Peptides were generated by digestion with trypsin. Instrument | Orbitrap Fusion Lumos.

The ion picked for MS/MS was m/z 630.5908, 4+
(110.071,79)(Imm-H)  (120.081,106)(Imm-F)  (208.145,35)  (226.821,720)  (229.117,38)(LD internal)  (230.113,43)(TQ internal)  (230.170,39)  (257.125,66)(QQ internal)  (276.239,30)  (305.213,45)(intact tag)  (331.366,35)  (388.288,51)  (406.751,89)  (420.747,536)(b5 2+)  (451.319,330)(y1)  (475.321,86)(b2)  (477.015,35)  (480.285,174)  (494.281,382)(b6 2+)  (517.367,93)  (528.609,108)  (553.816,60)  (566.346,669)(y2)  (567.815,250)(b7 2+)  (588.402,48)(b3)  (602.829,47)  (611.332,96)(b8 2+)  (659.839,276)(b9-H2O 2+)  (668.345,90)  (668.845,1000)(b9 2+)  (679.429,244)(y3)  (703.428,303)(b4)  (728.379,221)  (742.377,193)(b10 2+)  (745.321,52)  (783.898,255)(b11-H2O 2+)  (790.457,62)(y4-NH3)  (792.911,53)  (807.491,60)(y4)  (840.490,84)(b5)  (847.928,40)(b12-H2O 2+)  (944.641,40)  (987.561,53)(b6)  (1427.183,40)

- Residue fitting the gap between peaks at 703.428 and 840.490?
  For a gap of 137.062, the match is histidine (H), with residue mass 137.059.

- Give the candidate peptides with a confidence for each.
  [TMTpro]-AVLDHFFSDFTQQLDK[TMTpro] (prob. 99%)